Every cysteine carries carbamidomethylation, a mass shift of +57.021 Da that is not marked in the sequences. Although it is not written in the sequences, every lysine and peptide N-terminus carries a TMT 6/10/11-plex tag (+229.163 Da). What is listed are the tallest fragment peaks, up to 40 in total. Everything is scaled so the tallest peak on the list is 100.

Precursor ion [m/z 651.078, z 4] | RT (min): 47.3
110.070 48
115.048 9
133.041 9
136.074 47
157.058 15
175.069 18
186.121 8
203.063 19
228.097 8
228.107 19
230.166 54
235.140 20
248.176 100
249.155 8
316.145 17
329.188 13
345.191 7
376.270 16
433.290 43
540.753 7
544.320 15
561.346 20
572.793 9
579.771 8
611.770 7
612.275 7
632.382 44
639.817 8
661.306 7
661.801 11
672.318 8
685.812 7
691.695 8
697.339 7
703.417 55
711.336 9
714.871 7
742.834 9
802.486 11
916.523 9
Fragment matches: y1 +K at 376.27, y2 +G at 433.29, y3 +Q at 561.35, y4 +A at 632.38, y5 +A at 703.42, y6 +V at 802.49, y7 +N at 916.52, y3-NH3 at 544.32, immonium H at 110.07, immonium C(cam) at 133.04, immonium Y at 136.07, tag ion at 230.17
Shortlist:
1) SDIYVCM(ox)ISYAHNVAAQGK (0.90)
Monoisotopic mass: 2600.3133 Da
Intensity explained: 50%
Bond coverage: 7 of 18
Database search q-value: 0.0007
Protein's organism: Mus musculus
Stretches of unproven order: S1-H12

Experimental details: Sample source (organism): Mus musculus. The proteins were cleaved with trypsin. Peptides were fragmented with HCD and the spectra were recorded on Orbitrap Exploris 240.